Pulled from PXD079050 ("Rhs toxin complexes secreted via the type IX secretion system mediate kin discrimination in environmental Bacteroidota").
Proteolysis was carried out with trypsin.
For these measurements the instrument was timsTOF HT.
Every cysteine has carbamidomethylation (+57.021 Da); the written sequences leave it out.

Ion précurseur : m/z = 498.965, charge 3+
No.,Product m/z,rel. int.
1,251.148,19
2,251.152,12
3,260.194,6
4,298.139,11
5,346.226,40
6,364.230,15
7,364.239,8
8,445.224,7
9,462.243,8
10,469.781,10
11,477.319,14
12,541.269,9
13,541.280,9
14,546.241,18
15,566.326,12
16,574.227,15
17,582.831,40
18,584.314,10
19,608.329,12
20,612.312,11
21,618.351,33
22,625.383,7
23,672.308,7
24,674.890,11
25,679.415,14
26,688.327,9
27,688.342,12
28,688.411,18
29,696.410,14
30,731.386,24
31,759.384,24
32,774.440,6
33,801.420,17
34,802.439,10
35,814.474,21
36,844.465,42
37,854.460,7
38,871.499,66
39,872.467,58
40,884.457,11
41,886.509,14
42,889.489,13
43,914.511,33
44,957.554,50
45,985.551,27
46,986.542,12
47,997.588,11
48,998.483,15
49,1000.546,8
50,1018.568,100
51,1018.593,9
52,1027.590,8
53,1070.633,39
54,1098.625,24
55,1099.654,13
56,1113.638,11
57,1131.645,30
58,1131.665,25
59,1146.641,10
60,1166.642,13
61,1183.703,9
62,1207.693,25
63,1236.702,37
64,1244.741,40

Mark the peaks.
260.194 y2, 814.474 y7, 871.499 y8, 1018.568 y9, 1131.645 y10, 566.326 y10++, 1244.741 y11, 679.415 y12++, 251.152 b2, 364.230 b3, 477.319 b4, 469.781 b8++, 582.831 b10++, 618.351 b11++, 674.890 b12++, 696.410 y6-NH3, 854.460 y8-NH3, 1000.546 y9-H2O, 1113.638 y10-H2O, 346.226 b3-H2O, 1018.593 b9-NH3, 1146.641 b10-H2O, 298.139 int PEA, 462.243 int FGTR

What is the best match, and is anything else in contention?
{"HLIIFGTRPEAIK": "secure"}

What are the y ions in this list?
y2, y7, y8, y9, y10, y11 and y12.

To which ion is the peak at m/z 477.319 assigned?
m/z 477.319, ion b4, the first 4 residues (HLII), charge 1+.

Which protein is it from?
UDP-N-acetylglucosamine 2-epimerase (non-hydrolyzing) (D1631_06880, A0A3M7TJP0), residues 4 to 16; number of other genes with the same peptide: 1.